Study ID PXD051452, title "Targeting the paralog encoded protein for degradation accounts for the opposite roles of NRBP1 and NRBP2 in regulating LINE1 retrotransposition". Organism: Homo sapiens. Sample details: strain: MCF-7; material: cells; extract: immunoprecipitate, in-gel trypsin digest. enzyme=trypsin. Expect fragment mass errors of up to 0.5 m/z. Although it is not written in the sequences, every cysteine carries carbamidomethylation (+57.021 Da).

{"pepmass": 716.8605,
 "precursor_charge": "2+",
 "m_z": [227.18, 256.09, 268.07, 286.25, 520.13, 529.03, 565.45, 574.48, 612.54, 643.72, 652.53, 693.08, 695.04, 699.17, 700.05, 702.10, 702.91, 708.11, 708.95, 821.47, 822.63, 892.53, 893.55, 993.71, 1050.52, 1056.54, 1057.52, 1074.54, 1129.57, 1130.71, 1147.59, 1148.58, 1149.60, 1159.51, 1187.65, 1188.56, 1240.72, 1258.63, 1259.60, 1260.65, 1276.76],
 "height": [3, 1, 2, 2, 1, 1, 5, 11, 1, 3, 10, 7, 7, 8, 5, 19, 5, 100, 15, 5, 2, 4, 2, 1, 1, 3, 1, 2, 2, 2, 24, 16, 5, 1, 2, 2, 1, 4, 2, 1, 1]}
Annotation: b2 286.25 | y13-H2O++ 565.45 | y13++ 574.48 | y14++ 652.53 | precursor-H2O++ 708.11 | y9 821.47 | y9 isotope 822.63 | y10 892.53 | y10 isotope 893.55 | b12-H2O 1056.54 | b12 1074.54 | y13-H2O 1129.57 | y13 1147.59 | y13 isotope 1148.58 | b14 1258.63 | b14 isotope 1259.60
Matches:
1. (ac)-SRPGTASSSGGSIAR [probable, 85%]
Mass error: -0.1 ppm
Matched intensity: 67%
Organism: Homo sapiens
Precursor neutral mass: 1431.706 Da
Order not fixed by the main ion series: P3-T5, S7-S12, I13-A14